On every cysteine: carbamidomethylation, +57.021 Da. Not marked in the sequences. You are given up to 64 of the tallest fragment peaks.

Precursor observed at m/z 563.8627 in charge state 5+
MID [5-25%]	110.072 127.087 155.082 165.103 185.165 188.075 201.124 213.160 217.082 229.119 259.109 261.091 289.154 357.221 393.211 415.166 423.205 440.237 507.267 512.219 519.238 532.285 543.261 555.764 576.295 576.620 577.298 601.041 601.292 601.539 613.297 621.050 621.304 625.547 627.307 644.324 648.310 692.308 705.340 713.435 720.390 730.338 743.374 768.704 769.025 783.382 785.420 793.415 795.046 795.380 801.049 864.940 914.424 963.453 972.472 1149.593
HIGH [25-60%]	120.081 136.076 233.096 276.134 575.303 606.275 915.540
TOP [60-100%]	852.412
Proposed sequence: MEGPPPTYSEVM(ox)GHHPGASFLHHQR
Confidence: high, 90%
Modifications: oxidation on M12; Molecular formula: C123H179N37O36S2; Calculated mass: 2814.2755 Da; Precursor mass error: +0.6 ppm; Measured neutral mass: 2814.277 Da
Annotated peaks:
y3: 440.237
y4: 577.298
y4++: 289.154
y10: 1149.593
y10++: 575.303
y14+++: 543.261
y17+++: 648.310
y20+++: 768.704
y21+++: 801.049
y23+++: 852.412
b2: 261.091
b4: 415.166
b5: 512.219
y17-NH3++: 963.453
b7-H2O: 692.308
a2: 233.096
internal GP-CO: 127.087
internal GP: 155.082
internal EV-CO: 201.124
internal SE: 217.082
internal EV: 229.119
imm(H): 110.072
imm(F): 120.081
imm(Y): 136.076

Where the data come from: Source organism: Homo sapiens. The enzyme used for digestion was trypsin. The fragmentation method was HCD.